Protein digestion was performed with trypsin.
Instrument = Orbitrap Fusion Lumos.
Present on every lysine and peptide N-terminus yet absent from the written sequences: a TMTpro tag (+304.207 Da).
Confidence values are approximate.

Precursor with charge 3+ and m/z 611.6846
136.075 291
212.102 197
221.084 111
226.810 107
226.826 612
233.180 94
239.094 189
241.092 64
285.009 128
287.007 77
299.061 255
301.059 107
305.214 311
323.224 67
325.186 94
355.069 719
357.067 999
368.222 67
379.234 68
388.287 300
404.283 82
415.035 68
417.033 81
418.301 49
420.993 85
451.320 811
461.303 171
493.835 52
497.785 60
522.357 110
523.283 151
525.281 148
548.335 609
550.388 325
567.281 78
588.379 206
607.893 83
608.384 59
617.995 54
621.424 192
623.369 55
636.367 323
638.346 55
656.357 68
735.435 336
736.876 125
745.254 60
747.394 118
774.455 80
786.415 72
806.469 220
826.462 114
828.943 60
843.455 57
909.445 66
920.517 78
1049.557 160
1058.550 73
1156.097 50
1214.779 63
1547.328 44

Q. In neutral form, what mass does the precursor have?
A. (m/z − 1.00728) × 3 = 1832.032 Da.

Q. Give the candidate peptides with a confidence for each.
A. W[Dioxidation]LVANEYAVK (good, 90%)

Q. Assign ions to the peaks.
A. 136.075 [Imm-Y] | 305.214 [cleaved tag] | 451.320 [y1] | 523.283 [b1] | 550.388 [y2] | 621.424 [y3] | 636.367 [b2] | 735.435 [b3] | 806.469 [b4] | 920.517 [b5] | 1049.557 [b6]

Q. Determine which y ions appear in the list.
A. y1, y2 and y3.

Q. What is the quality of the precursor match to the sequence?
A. The error is -0.5 ppm relative to the theoretical m/z of 611.6849.

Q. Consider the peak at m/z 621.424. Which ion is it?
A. What appears at m/z 621.424 is y3, namely the last 3 residues (AVK), charge 1+.

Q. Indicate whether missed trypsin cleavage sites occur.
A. No missed cleavages.